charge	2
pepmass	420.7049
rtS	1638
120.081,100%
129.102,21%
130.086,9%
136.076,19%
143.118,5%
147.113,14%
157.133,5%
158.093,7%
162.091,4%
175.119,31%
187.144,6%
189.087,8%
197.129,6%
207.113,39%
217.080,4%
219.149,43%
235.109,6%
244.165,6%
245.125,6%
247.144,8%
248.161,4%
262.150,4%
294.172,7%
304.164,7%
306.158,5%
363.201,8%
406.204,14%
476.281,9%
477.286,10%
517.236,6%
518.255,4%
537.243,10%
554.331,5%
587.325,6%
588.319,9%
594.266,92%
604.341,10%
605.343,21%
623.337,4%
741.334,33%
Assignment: VFGMGSSR
Match probability: 0.99
Competing matches: n/a
PTMs: none
Calculated monoisotopic mass: 839.3960 Da
Error: -0.9 ppm
Cleavages seen: 6 of 7
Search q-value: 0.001
Order taken from the database: G5-S6
Marked peaks: [(120.081, "imm F"), (158.093, "y1-17"), (175.119, "y1"), (219.149, "a2"), (245.125, "y2-17"), (247.144, "b2"), (262.150, "y2"), (304.164, "b3"), (406.204, "y4"), (537.243, "y5"), (594.266, "y6"), (741.334, "y7")]

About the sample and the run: The peptides come from proteins digested with trypsin. The measurements used Orbitrap Exploris 480 as the mass spectrometer and HCD for fragmentation.